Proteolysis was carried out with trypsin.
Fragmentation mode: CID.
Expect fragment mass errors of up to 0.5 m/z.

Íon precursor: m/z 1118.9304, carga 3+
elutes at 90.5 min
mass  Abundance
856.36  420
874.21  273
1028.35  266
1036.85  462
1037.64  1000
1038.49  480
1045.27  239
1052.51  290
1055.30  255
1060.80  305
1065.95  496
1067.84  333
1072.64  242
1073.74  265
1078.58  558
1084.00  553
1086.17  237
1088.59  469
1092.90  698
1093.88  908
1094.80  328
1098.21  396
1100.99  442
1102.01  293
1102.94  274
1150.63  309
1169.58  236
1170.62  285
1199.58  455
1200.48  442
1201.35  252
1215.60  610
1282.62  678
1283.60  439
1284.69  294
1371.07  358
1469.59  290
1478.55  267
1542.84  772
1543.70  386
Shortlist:
1. LRVELLSASSLLPLDSN[+0.9840]GSSDPFVQLTLEPR (confidence 65%)
Precursor neutral mass: 3353.769 Da
Fragment annotation: y7+ (856.36) | y10+ (1199.58) | y16++ (874.21) | y19++ (1036.85) | y20++ (1093.88) | b11+ (1169.58) | b12+ (1282.62) | b21++ (1078.58) | b26++ (1371.07) | b12+ isotope (1283.60)